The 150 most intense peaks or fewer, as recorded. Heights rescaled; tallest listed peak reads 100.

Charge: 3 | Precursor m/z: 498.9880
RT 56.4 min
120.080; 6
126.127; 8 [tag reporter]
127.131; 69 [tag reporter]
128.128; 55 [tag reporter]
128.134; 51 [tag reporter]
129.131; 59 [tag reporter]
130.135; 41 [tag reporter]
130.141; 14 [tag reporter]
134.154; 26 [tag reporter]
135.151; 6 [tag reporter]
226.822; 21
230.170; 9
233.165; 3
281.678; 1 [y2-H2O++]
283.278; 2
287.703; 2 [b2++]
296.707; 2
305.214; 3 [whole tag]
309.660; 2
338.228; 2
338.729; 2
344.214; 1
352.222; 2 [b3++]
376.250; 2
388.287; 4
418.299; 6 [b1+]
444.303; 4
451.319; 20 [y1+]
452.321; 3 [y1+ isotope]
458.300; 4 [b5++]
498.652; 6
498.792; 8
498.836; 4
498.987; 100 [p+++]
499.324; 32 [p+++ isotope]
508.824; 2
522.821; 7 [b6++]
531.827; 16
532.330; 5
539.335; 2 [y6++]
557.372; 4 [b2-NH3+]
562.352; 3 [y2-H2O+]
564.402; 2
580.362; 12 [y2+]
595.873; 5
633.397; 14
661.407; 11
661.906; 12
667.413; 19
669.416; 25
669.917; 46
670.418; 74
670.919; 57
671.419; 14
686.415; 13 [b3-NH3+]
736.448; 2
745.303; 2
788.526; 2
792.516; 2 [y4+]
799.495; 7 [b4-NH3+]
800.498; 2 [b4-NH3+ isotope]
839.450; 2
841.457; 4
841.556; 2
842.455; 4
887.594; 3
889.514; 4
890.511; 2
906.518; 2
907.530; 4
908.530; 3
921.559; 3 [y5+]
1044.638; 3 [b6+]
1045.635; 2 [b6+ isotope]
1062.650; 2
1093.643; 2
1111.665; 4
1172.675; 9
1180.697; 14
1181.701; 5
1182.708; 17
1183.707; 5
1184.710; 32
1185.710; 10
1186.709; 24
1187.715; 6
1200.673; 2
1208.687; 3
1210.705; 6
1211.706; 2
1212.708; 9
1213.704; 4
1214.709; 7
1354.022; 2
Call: (+304.21)-LREIVEK(+304.21) (confidence 95%)
Elemental formula: C55[13C]14H121N13[15N]4O18
Precursor error: -0.3 ppm
Bonds covered: 5 of 6
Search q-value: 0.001
Precursor neutral mass: 1493.942 Da

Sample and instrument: Proteins were cut into peptides with trypsin. Run on Orbitrap Fusion Lumos.